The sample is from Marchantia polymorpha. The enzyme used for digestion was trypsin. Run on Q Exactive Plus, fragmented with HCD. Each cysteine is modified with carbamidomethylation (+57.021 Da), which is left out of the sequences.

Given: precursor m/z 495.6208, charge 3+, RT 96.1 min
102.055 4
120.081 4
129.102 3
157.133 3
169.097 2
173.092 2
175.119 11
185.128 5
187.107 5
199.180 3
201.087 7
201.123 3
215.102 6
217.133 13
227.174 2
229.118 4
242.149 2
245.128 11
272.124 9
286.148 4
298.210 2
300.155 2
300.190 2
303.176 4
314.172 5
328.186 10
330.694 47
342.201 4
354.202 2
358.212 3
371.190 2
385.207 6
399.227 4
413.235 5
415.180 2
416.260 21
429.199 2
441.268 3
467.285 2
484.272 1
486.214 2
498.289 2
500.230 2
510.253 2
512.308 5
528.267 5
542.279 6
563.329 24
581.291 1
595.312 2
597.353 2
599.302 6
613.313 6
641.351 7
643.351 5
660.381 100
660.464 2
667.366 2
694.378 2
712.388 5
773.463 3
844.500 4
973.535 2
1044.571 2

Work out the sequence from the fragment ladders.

Precursor: m/z 495.6208; charge: 3+; neutral mass: 1483.841 Da.

Reading from the C-terminal end, the y series starts at water plus a proton (19.018):
y1 175.119: +156.101 = R
y2 303.176: +128.057 = Q
y3 416.260: +113.084 = L/I
y4 563.329: +147.069 = F
y5 660.381: +97.052 = P
y6 773.463: +113.082 = L/I
y7 844.500: +71.037 = A
y8 973.535: +129.035 = E
y9 1044.571: +71.036 = A
Difference between MH+ and the last y ion: 440.28 = a gap, not read here

Beginning at a proton (1.007), read the b ions from the N-terminus:
b2 215.102: +214.095 = a gap (could be D + V, in either order)
b3 328.186: +113.084 = L/I
b4 441.268: +113.082 = L/I
b5 512.308: +71.040 = A
b6 641.351: +129.043 = E
b7 712.388: +71.037 = A

From these steps alone: <gap 214.095>LLAEALPFLQR. I and L are not distinguished.

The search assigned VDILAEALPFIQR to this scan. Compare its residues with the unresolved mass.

214.095 Da is VD, whose residues add up to 214.095.
The peptide's calculated mass is 1483.840 Da.

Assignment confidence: firm, 99%
Ion assignments:
- 102.055: imm(E)
- 120.081: imm(F)
- 157.133: internal LA-CO
- 173.092: internal AE-CO
- 175.119: y(1)
- 185.128: internal LA
- 187.107: a(2)
- 199.180: internal IL-CO
- 201.087: internal AE
- 201.123: internal DI-CO
- 215.102: b(2)
- 217.133: internal PF-CO
- 227.174: internal IL
- 229.118: internal DI
- 242.149: internal IQ
- 245.128: internal PF
- 272.124: internal AEA
- 286.148: y(2)-NH3
- 298.210: internal ILA
- 300.190: a(3)
- 303.176: y(2)
- 314.172: internal LAE
- 328.186: b(3)
- 330.694: y(5)++
- 342.201: internal DIL
- 358.212: internal LPF
- 385.207: internal LAEA
- 413.235: internal DILA
- 416.260: y(3)
- 441.268: b(4)
- 512.308: b(5)
- 563.329: y(4)
- 641.351: b(6)
- 643.351: y(5)-NH3
- 660.381: y(5)
- 694.378: b(7)-H2O
- 712.388: b(7)
- 773.463: y(6)
- 844.500: y(7)
- 973.535: y(8)
- 1044.571: y(9)